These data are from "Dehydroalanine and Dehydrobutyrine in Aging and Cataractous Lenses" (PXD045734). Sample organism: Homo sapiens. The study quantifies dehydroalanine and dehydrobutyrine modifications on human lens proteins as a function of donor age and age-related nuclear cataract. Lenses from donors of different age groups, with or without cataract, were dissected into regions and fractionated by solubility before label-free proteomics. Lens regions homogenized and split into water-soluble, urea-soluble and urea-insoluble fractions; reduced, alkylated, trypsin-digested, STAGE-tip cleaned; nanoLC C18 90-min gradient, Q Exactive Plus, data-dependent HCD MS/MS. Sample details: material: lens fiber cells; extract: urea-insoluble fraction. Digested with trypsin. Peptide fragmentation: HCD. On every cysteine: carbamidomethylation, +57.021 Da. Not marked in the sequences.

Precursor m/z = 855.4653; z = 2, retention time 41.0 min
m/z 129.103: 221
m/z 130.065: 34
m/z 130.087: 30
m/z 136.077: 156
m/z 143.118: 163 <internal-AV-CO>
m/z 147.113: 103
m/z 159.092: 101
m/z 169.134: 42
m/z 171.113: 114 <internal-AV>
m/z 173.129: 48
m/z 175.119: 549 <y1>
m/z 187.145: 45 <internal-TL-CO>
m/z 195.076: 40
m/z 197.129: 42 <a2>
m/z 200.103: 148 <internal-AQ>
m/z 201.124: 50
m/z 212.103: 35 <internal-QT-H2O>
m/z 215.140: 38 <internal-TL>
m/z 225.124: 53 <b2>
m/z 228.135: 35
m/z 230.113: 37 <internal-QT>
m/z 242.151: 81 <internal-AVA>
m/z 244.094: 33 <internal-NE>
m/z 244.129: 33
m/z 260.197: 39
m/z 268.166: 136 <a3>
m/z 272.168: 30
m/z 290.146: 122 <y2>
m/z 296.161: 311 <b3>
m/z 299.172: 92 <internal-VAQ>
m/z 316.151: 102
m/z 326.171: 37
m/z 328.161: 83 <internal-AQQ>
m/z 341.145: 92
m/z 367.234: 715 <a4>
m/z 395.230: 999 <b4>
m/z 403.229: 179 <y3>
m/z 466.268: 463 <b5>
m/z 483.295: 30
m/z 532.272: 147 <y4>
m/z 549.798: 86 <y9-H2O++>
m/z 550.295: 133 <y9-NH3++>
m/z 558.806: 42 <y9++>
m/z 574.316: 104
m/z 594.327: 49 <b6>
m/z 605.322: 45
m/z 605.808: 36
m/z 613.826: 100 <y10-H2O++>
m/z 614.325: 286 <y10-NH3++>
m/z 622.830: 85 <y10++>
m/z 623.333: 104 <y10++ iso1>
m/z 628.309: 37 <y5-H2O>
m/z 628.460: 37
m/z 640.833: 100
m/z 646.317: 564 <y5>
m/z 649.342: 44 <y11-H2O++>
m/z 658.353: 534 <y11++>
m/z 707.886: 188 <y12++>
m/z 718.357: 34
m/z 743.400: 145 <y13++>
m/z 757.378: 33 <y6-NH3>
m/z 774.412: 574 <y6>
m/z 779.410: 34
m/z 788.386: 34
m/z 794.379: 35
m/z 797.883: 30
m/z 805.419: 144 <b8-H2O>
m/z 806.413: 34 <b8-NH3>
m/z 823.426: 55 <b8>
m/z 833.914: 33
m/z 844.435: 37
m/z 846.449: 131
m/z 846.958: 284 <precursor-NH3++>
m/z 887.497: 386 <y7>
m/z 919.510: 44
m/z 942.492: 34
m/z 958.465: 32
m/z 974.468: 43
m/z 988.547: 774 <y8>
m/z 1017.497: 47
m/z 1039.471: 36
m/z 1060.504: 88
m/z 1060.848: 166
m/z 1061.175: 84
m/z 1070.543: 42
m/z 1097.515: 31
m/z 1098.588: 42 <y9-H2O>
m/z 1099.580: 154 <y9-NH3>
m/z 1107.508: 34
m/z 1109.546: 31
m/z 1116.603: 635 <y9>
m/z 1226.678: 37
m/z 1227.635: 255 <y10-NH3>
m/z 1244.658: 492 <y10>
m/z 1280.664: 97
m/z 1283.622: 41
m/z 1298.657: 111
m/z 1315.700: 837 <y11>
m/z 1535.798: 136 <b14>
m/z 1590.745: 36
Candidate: (pyro)-QLAVAQQTLKNELDR, 0.99
Formula: C73H124N22O25
Precursor error: +3.1 ppm
Cleavages seen: 13 of 14
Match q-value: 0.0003
Source protein: Filensin (BFSP1, Q12934)
Organism: Homo sapiens